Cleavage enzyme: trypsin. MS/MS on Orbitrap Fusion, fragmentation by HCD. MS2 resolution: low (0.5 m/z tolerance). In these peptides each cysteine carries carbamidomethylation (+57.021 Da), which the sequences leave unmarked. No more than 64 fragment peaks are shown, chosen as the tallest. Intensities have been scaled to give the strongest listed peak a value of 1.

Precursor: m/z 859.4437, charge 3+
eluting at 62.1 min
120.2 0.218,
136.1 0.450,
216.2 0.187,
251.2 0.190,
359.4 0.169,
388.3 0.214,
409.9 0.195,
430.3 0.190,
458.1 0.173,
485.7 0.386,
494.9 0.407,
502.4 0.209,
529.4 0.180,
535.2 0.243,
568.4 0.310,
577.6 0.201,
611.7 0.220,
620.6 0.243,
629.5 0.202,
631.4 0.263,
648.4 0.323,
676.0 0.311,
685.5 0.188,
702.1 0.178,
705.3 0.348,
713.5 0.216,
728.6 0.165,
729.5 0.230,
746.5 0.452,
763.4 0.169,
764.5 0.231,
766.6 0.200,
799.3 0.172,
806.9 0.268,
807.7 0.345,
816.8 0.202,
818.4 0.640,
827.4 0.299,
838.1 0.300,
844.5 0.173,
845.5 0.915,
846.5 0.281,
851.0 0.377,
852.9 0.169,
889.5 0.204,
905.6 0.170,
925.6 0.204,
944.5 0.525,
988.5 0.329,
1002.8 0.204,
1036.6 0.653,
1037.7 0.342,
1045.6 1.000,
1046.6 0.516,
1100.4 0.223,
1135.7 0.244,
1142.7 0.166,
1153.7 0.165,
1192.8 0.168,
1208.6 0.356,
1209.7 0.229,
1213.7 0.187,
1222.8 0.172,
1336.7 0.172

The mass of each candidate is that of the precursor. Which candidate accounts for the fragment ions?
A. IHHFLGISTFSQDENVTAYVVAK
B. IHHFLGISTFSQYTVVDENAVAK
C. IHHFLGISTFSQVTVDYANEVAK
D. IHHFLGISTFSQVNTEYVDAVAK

B, IHHFLGISTFSQYTVVDENAVAK. The counts of b and y ions that match are 14 for A, 22 for B, 14 for C and 14 for D.

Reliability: very high, 99%
Peak identities: 388.3 = y4, 502.4 = y5, 631.4 = y6, 746.5 = y7, 845.5 = y8, 944.5 = y9, 1045.6 = y10, 1208.6 = y11, 1336.7 = y12, 251.2 = b2, 535.2 = b4, 648.4 = b5, 705.3 = b6, 818.4 = b7, 409.9 = b7++, 905.6 = b8, 1153.7 = b10, 577.6 = b10++, 766.6 = b13++, 816.8 = b14++, 988.5 = b9-H2O, 1135.7 = b10-H2O, 676.0 = b12-H2O++, 827.4 = y8-H2O or y15-H2O++, 120.2 = F immonium, 136.1 = Y immonium, 846.5 = y8 M+1, 1046.6 = y10 M+1, 1209.7 = y11 M+1